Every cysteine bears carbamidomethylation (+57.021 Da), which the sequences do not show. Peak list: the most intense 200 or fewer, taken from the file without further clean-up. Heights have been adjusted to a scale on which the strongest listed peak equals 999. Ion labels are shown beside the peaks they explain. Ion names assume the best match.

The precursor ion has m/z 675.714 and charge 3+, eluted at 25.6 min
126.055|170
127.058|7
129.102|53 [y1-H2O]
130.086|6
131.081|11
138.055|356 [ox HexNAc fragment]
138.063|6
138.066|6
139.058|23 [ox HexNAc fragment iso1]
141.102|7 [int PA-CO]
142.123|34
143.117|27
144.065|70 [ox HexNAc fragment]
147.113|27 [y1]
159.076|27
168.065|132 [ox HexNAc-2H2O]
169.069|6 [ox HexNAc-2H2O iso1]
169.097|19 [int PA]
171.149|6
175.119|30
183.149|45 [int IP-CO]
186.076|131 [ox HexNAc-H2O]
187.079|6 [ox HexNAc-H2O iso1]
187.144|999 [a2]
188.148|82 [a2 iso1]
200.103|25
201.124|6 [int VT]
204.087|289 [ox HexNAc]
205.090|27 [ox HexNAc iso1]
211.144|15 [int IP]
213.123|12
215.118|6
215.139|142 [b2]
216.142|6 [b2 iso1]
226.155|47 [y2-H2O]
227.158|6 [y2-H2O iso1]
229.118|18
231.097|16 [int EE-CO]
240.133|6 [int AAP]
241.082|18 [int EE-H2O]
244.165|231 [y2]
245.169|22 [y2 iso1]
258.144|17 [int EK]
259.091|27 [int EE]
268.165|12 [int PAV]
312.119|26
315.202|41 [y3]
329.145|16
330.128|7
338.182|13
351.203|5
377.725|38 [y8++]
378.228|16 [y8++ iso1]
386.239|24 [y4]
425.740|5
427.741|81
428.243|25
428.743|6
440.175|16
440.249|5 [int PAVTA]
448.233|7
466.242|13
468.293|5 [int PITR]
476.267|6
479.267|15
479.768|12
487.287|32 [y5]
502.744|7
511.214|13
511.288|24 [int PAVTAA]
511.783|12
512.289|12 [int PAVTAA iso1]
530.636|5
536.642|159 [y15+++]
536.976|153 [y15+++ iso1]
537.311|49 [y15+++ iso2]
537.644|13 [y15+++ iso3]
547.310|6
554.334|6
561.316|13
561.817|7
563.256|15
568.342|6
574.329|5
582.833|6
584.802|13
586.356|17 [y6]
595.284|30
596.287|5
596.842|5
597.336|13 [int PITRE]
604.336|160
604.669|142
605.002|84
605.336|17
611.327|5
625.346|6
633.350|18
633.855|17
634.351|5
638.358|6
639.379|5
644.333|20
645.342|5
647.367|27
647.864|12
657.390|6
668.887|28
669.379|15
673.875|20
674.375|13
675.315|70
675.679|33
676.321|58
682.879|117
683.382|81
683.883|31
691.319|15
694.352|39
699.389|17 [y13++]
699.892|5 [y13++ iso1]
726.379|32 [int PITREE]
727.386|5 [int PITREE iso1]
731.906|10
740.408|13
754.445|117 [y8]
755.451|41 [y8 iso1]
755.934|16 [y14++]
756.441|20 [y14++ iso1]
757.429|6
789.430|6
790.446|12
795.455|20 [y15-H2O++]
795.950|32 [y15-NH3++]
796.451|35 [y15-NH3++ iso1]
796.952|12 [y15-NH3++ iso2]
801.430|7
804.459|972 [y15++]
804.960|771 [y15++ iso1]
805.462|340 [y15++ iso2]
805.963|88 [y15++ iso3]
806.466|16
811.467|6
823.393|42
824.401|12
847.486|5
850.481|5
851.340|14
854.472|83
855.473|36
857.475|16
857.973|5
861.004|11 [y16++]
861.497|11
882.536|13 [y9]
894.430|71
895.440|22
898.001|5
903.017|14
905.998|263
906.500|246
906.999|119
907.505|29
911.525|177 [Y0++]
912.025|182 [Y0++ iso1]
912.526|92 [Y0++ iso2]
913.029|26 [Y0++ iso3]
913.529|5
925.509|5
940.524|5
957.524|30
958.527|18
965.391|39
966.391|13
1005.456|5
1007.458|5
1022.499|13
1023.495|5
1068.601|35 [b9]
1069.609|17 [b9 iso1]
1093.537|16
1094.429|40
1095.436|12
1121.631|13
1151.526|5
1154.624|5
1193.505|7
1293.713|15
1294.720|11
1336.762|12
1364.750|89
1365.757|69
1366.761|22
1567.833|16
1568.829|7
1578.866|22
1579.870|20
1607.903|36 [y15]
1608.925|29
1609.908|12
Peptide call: TIPITREEKPAVTAAPK + O-linked sugar of composition HexNAc1 (+203.079 Da) (site open) (highly likely, 90%)

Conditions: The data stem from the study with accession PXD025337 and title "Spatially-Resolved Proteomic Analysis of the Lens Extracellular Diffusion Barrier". The sample comes from Bos taurus. Conditions of this sample: material: lens cortex (laser capture microdissected). Proteolysis: trypsin. Instrument: Q Exactive Plus; fragmentation: HCD.